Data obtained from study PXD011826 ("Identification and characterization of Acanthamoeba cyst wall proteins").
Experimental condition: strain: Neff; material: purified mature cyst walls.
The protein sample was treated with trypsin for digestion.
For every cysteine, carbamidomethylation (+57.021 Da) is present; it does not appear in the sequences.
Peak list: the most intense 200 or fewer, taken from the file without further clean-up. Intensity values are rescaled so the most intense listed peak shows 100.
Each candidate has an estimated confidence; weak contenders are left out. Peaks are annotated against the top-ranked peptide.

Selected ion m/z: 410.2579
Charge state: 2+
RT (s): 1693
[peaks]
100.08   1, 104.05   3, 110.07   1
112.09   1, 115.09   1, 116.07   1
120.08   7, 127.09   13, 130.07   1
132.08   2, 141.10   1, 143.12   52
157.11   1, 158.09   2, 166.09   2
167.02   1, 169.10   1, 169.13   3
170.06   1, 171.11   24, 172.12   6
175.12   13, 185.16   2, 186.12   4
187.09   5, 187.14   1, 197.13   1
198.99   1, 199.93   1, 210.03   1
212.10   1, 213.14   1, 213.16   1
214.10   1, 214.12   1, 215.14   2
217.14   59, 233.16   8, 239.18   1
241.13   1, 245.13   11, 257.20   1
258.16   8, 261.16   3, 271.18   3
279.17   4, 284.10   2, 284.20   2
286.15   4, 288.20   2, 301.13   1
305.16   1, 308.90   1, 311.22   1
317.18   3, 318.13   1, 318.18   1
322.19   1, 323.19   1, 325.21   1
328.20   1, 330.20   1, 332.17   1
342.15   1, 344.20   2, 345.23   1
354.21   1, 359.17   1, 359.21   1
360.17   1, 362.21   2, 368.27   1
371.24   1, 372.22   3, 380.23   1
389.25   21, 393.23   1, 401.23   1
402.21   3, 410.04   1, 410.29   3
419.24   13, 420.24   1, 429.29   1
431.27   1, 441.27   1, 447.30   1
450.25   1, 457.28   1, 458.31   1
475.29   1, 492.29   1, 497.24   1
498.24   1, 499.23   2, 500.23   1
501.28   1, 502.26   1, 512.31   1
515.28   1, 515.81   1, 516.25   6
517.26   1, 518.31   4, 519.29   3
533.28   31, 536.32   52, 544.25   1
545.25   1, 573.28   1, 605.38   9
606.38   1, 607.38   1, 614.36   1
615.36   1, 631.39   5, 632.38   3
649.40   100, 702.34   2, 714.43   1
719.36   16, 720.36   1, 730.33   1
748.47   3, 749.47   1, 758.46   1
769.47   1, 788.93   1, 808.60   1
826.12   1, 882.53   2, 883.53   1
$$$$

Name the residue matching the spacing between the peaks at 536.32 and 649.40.
The observed gap, 113.08, agrees with the residue mass of leucine or isoleucine (L/I), 113.08.

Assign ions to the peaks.
175.12	y1
288.20	y2
389.25	y3
536.32	y4
649.40	y5
325.21	y5(2+)
748.47	y6
171.11	b2
284.20	b3
431.27	b4
157.11	y1-H2O
158.09	y1-NH3
271.18	y2-NH3
371.24	y3-H2O
372.22	y3-NH3
518.31	y4-H2O
519.29	y4-NH3
631.39	y5-H2O
632.38	y5-NH3
143.12	a2
185.16	int. VL-CO
187.14	int. TI-CO
197.13	int. TI-H2O
213.16	int. VL
215.14	int. TI
233.16	int. LF-CO
261.16	int. LF
344.20	int. LFT-H2O
362.21	int. LFT
112.09	imm(R-NH3)
120.08	imm(F)
172.12	b2 13C
749.47	y6 13C

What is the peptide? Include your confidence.
AVLFTIR 99%

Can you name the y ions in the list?
y1, y2, y3, y4, y5 and y6.

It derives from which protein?
DUF2267 domain-containing protein (ACA1_289850, L8HJ38), residues 52 to 58.

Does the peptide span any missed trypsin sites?
Zero missed sites.

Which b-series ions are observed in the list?
b2, b3 and b4.